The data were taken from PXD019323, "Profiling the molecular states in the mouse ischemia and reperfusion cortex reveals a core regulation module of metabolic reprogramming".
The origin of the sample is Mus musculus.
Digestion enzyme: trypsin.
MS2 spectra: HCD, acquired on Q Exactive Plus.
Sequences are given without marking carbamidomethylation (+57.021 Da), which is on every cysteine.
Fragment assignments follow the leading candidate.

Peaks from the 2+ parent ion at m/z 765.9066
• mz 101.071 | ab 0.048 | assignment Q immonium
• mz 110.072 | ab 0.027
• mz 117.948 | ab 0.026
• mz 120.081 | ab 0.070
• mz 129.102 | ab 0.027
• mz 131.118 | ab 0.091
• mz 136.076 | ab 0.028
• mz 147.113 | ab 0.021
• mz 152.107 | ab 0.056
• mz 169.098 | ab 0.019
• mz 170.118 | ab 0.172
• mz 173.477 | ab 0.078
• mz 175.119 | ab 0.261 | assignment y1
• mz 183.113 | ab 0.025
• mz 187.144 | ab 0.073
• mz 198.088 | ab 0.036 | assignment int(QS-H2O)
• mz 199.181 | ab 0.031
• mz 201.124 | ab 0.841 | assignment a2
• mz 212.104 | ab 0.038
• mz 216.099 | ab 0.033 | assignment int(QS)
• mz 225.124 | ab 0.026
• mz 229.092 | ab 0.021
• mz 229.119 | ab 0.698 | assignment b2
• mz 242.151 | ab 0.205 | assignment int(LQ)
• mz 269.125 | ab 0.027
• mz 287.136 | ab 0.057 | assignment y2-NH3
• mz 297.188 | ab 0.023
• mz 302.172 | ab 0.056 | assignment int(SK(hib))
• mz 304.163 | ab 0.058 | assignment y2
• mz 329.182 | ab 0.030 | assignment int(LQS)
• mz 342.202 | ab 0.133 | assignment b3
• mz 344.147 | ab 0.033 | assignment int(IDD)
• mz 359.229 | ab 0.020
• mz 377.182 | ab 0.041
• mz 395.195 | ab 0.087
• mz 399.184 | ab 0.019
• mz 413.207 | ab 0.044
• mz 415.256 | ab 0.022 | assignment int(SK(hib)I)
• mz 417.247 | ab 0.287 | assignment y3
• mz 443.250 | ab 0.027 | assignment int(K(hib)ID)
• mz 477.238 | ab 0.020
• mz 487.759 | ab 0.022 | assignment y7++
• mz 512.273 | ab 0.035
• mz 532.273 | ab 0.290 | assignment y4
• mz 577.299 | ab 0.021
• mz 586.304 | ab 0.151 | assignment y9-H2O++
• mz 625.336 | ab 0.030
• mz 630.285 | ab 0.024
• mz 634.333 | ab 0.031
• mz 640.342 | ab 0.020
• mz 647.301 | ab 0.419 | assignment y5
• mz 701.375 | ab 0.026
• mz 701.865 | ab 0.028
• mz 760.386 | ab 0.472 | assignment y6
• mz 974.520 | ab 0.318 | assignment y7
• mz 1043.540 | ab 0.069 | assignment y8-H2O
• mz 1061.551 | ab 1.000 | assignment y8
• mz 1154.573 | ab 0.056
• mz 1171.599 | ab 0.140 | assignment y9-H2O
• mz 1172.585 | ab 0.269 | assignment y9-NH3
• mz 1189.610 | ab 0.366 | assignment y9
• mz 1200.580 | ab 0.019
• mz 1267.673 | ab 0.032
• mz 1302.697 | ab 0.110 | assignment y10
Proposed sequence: DLLQSK(hib)IDDLER 0.90
Elemental formula: C65H111N17O25
Precursor error: +3.2 ppm
Cleavages seen: 10 of 11
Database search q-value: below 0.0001
Species: Mus musculus
Observed mass: 1529.799 Da
Order not shown by the fragments: D1-L2